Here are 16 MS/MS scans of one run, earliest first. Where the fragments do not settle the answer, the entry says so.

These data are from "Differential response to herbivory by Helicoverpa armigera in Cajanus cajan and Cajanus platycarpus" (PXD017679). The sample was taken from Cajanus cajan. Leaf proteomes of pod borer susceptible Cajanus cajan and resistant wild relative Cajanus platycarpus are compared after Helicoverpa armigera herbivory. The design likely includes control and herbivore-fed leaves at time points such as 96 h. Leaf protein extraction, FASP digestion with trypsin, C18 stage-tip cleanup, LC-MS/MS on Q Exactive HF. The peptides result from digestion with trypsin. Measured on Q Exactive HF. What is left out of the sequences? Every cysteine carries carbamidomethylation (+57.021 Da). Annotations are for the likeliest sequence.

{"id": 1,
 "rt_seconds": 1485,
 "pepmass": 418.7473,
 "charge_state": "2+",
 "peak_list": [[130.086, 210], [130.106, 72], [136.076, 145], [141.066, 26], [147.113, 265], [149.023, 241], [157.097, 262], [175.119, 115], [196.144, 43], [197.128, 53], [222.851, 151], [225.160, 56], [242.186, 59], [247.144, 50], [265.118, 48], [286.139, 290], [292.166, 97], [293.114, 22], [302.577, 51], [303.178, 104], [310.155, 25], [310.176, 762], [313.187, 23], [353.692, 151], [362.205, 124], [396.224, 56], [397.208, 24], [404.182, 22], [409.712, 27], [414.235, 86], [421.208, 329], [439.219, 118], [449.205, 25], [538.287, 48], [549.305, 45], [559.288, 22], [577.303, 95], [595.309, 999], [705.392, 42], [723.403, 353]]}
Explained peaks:
147.113  y1
310.176  y2
439.219  y3
538.287  y4
595.309  y5
723.403  y6
362.205  y6++
242.186  b2
130.086  y1-NH3
292.166  y2-H2O
421.208  y3-H2O
577.303  y5-H2O
705.392  y6-H2O
353.692  y6-NH3++
225.160  b2-NH3
157.097  internal-GV
265.118  internal-EY-CO
286.139  internal-GVE
293.114  internal-EY
414.235  internal-KGVE
449.205  internal-GVEY
136.076  imm(Y)
Potential peptides:
* LKGVEYK (0.98)
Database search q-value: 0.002; Measured neutral mass: 835.480 Da

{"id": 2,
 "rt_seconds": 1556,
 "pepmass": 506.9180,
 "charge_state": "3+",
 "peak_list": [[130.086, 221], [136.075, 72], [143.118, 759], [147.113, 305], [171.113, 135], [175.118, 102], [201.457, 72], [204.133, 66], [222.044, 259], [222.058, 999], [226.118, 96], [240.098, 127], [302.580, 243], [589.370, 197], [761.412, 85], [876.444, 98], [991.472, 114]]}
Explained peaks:
147.113  y1
589.370  y5
761.412  y7
876.444  y8
991.472  y9
171.113  b2
130.086  y1-NH3
143.118  a2
Potential peptides:
* GLQQTDDGDSNKLK (0.90)
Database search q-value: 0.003; From protein: Beta-D-xylosidase 4 (KK1_017662, A0A151T7T5); Protein's organism: Cajanus cajan; Measured neutral mass: 1517.732 Da

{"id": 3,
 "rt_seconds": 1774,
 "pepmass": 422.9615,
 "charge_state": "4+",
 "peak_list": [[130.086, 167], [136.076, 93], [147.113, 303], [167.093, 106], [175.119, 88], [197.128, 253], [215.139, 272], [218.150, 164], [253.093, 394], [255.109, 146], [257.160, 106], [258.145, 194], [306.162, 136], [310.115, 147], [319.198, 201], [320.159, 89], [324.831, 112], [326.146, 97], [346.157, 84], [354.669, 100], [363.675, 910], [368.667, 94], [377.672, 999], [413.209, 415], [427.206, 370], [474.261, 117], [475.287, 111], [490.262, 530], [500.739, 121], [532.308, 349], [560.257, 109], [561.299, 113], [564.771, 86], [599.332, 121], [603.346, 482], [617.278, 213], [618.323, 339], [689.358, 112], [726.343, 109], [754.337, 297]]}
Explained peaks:
147.113  y1
218.150  y2
319.198  y3
490.262  y5
561.299  y6
618.323  y7
689.358  y8
253.093  b2
310.115  b3
560.257  b5
617.278  b6
754.337  b7
377.672  b7++
427.206  b8++
500.739  b9++
564.771  b11++
130.086  y1-NH3
368.667  b7-H2O++
726.343  a7
Potential peptides:
* DHGIHGHVFAGAGNTAK (0.99)
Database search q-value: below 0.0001; From protein: Sorting and assembly machinery component 50 isogeny (KK1_002731, A0A151SNS2); Protein's organism: Cajanus cajan; Measured neutral mass: 1687.817 Da

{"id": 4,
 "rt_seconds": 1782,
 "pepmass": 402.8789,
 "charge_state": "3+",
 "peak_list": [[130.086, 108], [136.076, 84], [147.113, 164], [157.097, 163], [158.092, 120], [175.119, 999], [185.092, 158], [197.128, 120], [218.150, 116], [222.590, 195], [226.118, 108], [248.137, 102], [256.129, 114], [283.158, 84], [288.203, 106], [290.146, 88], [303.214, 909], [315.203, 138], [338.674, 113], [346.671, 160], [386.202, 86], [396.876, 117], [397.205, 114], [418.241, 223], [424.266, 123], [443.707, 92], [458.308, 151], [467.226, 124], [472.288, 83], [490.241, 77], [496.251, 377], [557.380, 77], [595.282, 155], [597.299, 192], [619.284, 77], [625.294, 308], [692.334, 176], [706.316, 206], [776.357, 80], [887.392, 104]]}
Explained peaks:
175.119  y1
303.214  y2
418.241  y3
283.158  y4++
158.092  y1-NH3
338.674  y5-H2O++
496.251  b4-NH3
248.137  b4-H2O++
625.294  b5-NH3
887.392  b7-NH3
443.707  b7-H2O++
396.876  p-H2O+++
397.205  p-NH3+++
Potential peptides:
* QLRDEFDKR (0.99)
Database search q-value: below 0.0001; From protein: sulfate adenylyltransferase (KK1_030113, A0A151S0C7); Protein's organism: Cajanus cajan; Measured neutral mass: 1205.615 Da

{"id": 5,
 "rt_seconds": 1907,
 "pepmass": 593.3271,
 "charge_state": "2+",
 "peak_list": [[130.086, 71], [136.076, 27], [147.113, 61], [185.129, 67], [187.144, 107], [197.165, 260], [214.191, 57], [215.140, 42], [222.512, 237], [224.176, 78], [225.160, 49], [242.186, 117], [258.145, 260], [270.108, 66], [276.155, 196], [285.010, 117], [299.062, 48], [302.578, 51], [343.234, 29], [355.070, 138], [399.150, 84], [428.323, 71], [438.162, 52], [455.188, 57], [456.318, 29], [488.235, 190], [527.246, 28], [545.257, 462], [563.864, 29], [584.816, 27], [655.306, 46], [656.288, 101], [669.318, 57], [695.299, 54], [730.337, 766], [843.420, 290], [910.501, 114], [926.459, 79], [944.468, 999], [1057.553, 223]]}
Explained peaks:
147.113  y1
276.155  y2
488.235  y4
545.257  y5
730.337  y7
843.420  y8
944.468  y9
1057.553  y10
242.186  b2
343.234  b3
456.318  b4
910.501  b9
130.086  y1-NH3
258.145  y2-H2O
527.246  y5-H2O
655.306  y6-H2O
656.288  y6-NH3
926.459  y9-H2O
224.176  b2-H2O
225.160  b2-NH3
214.191  a2
428.323  a4
584.816  p-NH3++
187.144  internal-IT-CO
215.140  internal-IT
270.108  internal-GPD
399.150  internal-GPDE
Potential peptides:
* KITIGQGPDEK (0.99)
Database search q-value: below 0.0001; From protein: formate--tetrahydrofolate ligase (KK1_031311, A0A151RWZ9); Protein's organism: Cajanus cajan; Measured neutral mass: 1184.640 Da

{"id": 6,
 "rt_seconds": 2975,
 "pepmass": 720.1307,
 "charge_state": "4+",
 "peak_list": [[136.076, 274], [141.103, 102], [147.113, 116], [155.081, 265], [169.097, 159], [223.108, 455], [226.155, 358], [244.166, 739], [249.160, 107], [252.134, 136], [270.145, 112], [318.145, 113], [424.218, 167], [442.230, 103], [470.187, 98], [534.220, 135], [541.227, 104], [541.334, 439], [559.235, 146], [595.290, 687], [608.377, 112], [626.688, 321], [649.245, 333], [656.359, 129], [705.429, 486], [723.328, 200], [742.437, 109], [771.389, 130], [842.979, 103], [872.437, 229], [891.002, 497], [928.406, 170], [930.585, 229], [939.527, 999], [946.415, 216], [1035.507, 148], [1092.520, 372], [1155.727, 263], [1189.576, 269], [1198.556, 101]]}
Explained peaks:
147.113  y1
244.166  y2
608.377  y6
705.429  y7
930.585  y9
1155.727  y11
742.437  y15++
891.002  y18++
939.527  y19++
626.688  y19+++
559.235  b6
226.155  y2-H2O
470.187  b5-H2O
541.227  b6-H2O
141.103  internal-AP-CO
155.081  internal-GP
169.097  internal-AP
252.134  internal-PAT-H2O
270.145  internal-PAT
442.230  internal-PATAT
Potential peptides:
* ASEEAAPATATPPAEGEAAPKPKPPPIGPK (0.90)
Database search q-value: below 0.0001; From protein: Uncharacterized protein (KK1_035728, A0A151RJW2); Protein's organism: Cajanus cajan; Measured neutral mass: 2876.494 Da
Probably co-isolated: SYPGYTDDPTVPK (2+), giving y5 541.334, y6 656.359, y7 771.389, y8 872.437, y9 1035.507, y10 1092.520, y11 1189.576

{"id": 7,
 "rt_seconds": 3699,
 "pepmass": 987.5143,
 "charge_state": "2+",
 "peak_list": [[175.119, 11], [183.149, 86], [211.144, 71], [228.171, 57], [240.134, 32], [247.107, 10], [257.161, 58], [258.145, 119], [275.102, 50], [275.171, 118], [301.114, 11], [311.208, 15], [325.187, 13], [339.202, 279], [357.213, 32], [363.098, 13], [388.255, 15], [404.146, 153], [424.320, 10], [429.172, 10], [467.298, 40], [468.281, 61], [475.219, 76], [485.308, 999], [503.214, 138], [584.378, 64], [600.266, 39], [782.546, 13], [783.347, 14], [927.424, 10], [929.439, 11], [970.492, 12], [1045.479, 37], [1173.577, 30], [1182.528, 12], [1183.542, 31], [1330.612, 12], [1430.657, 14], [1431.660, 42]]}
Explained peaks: no assignments
Potential peptides: unassigned
Measured neutral mass: 1973.014 Da

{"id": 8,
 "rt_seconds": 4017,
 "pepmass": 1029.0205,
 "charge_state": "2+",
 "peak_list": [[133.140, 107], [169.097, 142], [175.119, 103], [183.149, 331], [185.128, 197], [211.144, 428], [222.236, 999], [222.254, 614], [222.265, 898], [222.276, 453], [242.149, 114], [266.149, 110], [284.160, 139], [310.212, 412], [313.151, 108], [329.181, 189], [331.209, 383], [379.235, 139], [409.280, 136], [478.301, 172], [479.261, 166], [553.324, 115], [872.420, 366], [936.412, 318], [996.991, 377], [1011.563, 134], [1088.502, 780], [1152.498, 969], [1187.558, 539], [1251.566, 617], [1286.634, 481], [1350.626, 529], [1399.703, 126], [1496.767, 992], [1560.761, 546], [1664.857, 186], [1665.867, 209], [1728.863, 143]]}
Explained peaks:
175.119  y1
331.209  y3
936.412  y9
1152.498  y11
1251.566  y12
1350.626  y13
1560.761  y15
1728.863  y17
185.128  b2
242.149  b3
329.181  b4
872.420  y9-CH4SO
1088.502  y11-CH4SO
1187.558  y12-CH4SO
1286.634  y13-CH4SO
1496.767  y15-CH4SO
1664.857  y17-CH4SO
479.261  b6-H2O
266.149  internal-PAP
310.212  internal-PIV
313.151  internal-GSPA
379.235  internal-PAPI
409.280  internal-PIVV
478.301  internal-PAPIV
1665.867  y17-CH4SO M+1
Potential peptides:
* ALGSPAPIVVSEGANTM(ox)DVGR (0.99)
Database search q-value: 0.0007; From protein: 2-hydroxyacyl-CoA lyase (KK1_010833, A0A151TX24); Protein's organism: Cajanus cajan; Measured neutral mass: 2056.026 Da

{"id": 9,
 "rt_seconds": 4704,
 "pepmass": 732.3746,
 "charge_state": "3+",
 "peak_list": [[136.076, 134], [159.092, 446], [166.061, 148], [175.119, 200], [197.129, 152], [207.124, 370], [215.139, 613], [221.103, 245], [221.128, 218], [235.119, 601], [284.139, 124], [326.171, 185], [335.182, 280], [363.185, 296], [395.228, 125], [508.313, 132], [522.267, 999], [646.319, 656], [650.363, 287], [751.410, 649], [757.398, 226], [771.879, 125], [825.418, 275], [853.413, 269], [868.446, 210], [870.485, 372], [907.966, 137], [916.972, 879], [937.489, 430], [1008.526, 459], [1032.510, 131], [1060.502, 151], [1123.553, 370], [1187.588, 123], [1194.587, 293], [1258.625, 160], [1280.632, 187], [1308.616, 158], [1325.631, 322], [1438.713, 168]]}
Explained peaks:
175.119  y1
522.267  y4
650.363  y5
751.410  y6
937.489  y7
1008.526  y8
1123.553  y9
1194.587  y10
1325.631  y11
1438.713  y12
868.446  y15++
916.972  y16++
757.398  b8
870.485  b9
1187.588  b12
1258.625  b13
1308.616  y11-NH3
907.966  y16-H2O++
207.124  internal-PH-CO
235.119  internal-PH
395.228  internal-PPSL
508.313  internal-PPSLL
136.076  imm(Y)
159.092  imm(W)
Potential peptides:
* GAPHPPSLLMADAWTKPYSR (0.99)
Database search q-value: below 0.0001; From protein: Glycine cleavage system P protein (KK1_004834, A0A151TYW0); Protein's organism: Cajanus cajan; Measured neutral mass: 2194.102 Da

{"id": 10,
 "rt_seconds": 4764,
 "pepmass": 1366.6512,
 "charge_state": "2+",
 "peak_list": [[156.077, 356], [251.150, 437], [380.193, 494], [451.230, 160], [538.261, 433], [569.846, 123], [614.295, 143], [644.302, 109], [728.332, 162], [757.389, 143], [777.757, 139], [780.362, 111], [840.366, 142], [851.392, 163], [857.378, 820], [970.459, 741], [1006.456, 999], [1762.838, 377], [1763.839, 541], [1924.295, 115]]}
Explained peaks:
156.077  y1
538.261  y5
780.362  y7
1006.456  y9
1762.838  y16
251.150  b2
380.193  b3
451.230  b4
614.295  b5
728.332  b6
857.378  b7
970.459  b8
644.302  internal-PAFQEA
1763.839  y16 M+1
Potential peptides:
* LHEAYNEIPAFQEALPENQPDAVH (0.90)
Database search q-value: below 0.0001; From protein: glutathione transferase (KK1_026021, A0A151SBA6); Protein's organism: Cajanus cajan; Measured neutral mass: 2731.288 Da

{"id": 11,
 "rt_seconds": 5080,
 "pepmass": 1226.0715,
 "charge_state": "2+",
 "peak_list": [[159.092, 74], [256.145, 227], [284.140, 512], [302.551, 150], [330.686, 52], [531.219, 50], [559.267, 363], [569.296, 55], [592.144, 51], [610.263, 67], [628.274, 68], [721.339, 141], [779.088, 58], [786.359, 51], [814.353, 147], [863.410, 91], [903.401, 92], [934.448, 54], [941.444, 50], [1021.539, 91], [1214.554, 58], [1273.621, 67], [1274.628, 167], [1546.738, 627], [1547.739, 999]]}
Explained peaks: no assignments
Potential peptides: no reliable match
Measured neutral mass: 2450.128 Da

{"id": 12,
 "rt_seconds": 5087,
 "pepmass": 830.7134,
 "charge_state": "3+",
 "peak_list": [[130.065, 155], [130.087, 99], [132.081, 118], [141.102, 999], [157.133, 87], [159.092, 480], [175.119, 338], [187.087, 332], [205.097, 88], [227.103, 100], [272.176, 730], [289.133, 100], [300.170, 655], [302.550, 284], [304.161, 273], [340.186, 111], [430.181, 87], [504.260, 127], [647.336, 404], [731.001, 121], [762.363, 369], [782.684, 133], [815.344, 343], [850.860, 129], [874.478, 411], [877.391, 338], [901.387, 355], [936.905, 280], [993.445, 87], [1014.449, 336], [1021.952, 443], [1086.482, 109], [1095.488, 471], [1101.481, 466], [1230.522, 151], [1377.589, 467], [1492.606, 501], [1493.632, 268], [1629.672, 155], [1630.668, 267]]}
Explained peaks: no assignments
Potential peptides: no reliable match
Measured neutral mass: 2489.118 Da
Seems to contain ions of: IWFGIATAHDFESHDDITEER (3+), giving y1 175.119, b2 300.170, y2 304.161, b4 504.260, y5 647.336, y6 762.363, y7 877.391, y8 1014.449, y9 1101.481, y10 1230.522, y11 1377.589, y13 1629.672

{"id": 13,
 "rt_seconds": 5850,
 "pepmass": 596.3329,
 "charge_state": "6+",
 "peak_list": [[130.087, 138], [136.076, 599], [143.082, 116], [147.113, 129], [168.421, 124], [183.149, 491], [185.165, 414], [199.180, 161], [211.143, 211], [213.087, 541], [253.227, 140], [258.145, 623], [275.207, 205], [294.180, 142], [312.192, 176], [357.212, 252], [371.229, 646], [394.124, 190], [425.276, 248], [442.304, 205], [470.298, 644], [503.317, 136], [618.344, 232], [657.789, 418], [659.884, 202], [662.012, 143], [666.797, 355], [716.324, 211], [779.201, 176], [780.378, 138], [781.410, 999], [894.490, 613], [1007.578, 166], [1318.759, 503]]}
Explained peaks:
147.113  y1
275.207  y2
503.317  y4
618.344  y5
781.410  y6
894.490  y7
1007.578  y8
1318.759  y11
659.884  y11++
357.212  b4
470.298  b5
130.087  y1-NH3
185.165  a2
442.304  a5
183.149  internal-IP-CO
211.143  internal-IP
213.087  internal-PD
258.145  internal-SGL
294.180  internal-PLT-H2O
312.192  internal-PLT
371.229  internal-SGLI
394.124  internal-YDD
425.276  internal-IPLT
136.076  imm(Y)
Potential peptides:
* LVSGLIPDSGTIHAHGEETVKIPLTLIYDDIKK (0.90)
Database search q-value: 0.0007; From protein: Desiccation protectant protein Lea14 isogeny (KK1_047339, A0A151QP34); Protein's organism: Cajanus cajan; Measured neutral mass: 3571.954 Da

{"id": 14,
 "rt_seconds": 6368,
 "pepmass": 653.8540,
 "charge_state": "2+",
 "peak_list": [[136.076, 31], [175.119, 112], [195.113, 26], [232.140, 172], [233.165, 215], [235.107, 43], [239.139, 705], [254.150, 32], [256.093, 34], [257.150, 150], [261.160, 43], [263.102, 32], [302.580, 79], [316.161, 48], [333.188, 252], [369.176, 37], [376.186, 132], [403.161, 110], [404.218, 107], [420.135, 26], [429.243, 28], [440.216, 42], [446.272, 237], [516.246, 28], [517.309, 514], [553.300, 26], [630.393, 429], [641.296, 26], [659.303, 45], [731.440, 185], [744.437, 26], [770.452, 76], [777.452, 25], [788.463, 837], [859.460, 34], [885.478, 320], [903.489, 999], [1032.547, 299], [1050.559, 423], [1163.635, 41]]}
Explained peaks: no assignments
Potential peptides: unknown
Measured neutral mass: 1305.693 Da

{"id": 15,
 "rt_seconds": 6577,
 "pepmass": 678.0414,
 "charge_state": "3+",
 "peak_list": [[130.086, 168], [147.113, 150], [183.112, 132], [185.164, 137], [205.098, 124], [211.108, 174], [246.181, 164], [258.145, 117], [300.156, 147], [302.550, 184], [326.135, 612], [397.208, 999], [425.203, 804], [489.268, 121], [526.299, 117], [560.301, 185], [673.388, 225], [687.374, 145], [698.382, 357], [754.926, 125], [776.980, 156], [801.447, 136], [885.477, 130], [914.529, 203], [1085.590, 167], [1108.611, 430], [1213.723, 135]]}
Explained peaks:
147.113  y1
246.181  y2
489.268  y4
560.301  y5
673.388  y6
801.447  y7
914.529  y8
526.299  y9++
1108.611  y10
698.382  y13++
754.926  y14++
211.108  b2
326.135  b3
425.203  b4
130.086  y1-NH3
183.112  a2
397.208  a4
258.145  internal-TVG
300.156  internal-LAD
Potential peptides:
* (pyro)-QVDVVISTVGHLQLADQVK (0.99)
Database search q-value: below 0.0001; From protein: Isoflavone reductase isogeny (KK1_019201, A0A151TC16); Protein's organism: Cajanus cajan; Measured neutral mass: 2031.102 Da

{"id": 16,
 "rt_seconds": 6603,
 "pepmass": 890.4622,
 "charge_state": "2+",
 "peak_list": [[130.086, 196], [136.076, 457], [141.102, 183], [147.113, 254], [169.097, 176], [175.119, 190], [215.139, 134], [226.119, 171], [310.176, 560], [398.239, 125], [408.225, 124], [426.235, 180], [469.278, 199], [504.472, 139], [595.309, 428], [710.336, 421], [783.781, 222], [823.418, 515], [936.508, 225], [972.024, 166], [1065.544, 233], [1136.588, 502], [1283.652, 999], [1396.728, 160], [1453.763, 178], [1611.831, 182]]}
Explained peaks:
147.113  y1
310.176  y2
595.309  y5
710.336  y6
823.418  y7
936.508  y8
1065.544  y9
1136.588  y10
1283.652  y11
1396.728  y12
1453.763  y13
1611.831  y15
169.097  b2
226.119  b3
130.086  y1-NH3
141.102  a2
426.235  internal-PGTGL
136.076  imm(Y)
Potential peptides:
* APGTGLFAEILDGEVYK (0.99)
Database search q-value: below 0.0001; From protein: NADP-dependent glyceraldehyde-3-phosphate dehydrogenase (KK1_038102, A0A151RDE3); Protein's organism: Cajanus cajan; Measured neutral mass: 1778.910 Da